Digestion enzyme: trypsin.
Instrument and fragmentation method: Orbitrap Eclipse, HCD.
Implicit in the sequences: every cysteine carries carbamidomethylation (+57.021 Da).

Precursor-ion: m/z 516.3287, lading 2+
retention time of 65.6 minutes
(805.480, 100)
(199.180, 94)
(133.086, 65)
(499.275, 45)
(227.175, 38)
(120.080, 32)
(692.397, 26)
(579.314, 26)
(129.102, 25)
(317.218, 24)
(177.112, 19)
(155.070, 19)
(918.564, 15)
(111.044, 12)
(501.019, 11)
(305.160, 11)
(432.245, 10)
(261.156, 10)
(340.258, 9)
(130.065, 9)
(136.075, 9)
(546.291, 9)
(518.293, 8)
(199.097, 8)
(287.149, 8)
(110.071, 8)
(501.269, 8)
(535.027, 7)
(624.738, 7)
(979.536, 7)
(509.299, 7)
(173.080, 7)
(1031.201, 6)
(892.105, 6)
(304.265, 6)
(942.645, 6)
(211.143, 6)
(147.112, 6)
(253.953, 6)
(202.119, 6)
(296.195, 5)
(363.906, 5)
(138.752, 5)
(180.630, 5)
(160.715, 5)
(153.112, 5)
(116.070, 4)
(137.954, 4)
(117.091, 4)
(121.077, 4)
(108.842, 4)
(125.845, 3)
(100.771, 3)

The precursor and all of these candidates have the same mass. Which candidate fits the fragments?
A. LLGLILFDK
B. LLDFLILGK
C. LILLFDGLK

C, which is LILLFDGLK.

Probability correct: 0.99
Peak annotations: 120.08: imm. F, 129.10: y1-18, 147.11: y1, 199.18: a2, 227.18: b2, 317.22: y3, 340.26: b3, 432.25: y4, 579.31: y5, 692.40: y6, 805.48: y7, 918.56: y8